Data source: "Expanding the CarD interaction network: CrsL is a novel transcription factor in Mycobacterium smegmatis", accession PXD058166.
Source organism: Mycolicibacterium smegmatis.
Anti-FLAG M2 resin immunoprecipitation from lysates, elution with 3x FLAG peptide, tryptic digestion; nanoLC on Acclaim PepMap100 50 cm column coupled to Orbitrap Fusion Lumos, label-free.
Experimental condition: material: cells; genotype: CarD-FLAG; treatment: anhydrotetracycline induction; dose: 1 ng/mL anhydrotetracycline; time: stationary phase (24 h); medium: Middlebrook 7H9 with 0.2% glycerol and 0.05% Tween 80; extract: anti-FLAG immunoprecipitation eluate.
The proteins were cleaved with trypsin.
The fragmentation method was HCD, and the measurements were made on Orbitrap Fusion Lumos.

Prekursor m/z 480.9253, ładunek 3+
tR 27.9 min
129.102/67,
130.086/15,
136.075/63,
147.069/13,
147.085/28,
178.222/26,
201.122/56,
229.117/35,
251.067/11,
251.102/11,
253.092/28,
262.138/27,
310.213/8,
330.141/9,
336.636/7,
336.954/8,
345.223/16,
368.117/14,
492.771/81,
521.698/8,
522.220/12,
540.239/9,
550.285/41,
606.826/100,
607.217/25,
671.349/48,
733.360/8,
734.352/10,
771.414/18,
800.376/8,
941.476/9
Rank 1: VELDGRPVTAMPR, strong, 90%
Modified residues: none
Elemental formula: C61H105N19O19S
Explained intensity: 46%
Bonds covered: 5 of 12
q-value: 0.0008
From protein: ABC transporter, ATP-binding protein (MSMEG_4557, A0R0Z1)
Location: 59-71
Precursor neutral mass: 1439.754 Da
Order not shown by the fragments: G5-R6, P7-R13
Explained peaks: 201.122 (a2), 229.117 (b2), 492.771 (y9(2+)), 550.285 (y10(2+)), 606.826 (y11(2+)), 671.349 (y12(2+)), 771.414 (y7)